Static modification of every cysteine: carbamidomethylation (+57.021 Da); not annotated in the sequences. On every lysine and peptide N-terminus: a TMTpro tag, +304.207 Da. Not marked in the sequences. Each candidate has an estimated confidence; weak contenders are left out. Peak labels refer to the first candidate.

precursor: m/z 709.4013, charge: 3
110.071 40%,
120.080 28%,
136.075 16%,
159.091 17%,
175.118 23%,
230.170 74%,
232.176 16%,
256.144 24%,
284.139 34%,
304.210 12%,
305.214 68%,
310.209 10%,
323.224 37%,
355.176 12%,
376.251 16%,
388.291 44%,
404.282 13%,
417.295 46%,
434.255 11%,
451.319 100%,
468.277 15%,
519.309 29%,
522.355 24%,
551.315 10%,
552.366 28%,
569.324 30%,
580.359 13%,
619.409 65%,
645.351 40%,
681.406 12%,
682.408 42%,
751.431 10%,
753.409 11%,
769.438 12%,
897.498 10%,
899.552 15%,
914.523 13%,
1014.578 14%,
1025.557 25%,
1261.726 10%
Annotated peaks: 451.319 [y1], 522.355 [y2], 619.409 [y3], 310.209 [y3++], 468.277 [b1], 569.324 [b2], 682.408 [b3], 769.438 [b4], 897.498 [b5], 1025.557 [b6], 751.431 [b4-H2O], 355.176 [internal-PWA], 136.075 [Imm-Y], 159.091 [Imm-W], 305.214 [tag ion]
Matches:
1) YTLSQQPWAQPAK: 99%
Mods: only the fixed ones
Formula: C86[13C]14H154N20[15N]4O26
Protein: Conserved oligomeric Golgi complex subunit 3 (Cog3, Q8CI04)
Position in protein: 725-737
Organism: Mus musculus
Observed mass: 2125.182 Da
Stretches of unproven order: P7-Q10

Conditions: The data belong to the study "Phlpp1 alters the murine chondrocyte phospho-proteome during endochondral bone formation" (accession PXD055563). Organism(s): Mus musculus. Conditions of this sample: material: chondrocytes; extract: total protein (unenriched); fraction: 03. The digest was prepared with trypsin. Measured on Orbitrap Fusion Lumos.